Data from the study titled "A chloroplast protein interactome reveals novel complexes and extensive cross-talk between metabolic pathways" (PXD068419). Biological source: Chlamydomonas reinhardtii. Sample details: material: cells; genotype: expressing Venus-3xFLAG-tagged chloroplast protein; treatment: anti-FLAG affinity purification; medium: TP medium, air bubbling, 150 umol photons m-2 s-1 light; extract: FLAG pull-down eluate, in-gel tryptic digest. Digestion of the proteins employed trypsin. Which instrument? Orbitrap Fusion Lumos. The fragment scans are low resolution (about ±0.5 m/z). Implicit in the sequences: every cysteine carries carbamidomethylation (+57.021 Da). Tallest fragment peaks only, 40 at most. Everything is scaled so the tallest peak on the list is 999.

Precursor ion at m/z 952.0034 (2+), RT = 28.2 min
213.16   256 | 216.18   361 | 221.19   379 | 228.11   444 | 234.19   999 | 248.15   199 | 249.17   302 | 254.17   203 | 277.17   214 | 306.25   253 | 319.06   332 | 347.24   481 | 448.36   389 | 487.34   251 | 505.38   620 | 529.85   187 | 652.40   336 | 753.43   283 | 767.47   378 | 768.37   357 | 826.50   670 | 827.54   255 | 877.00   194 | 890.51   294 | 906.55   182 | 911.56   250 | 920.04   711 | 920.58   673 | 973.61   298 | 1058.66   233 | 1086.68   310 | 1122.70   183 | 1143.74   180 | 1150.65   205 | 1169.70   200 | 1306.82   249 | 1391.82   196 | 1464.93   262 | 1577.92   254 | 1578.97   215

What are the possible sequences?
- M(ox)ETLRKDFITFGTLSK	near certain, 99%

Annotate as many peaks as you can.
234.19 y2, 505.38 y5, 347.24 y3, 448.36 y4, 216.18 y2-H2O, 652.40 y6, 249.17 a2, 890.51 b7, 753.43 y7, 487.34 y5-H2O, 277.17 b2, 1150.65 b9, 1122.70 a9

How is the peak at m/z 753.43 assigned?
The annotation at m/z 753.43 is y7, which stands for the last 7 residues (TFGTLSK), charge 1+.

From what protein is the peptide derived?
Small ribosomal subunit protein uS3c (rps3, Q08365), residues 376 to 391.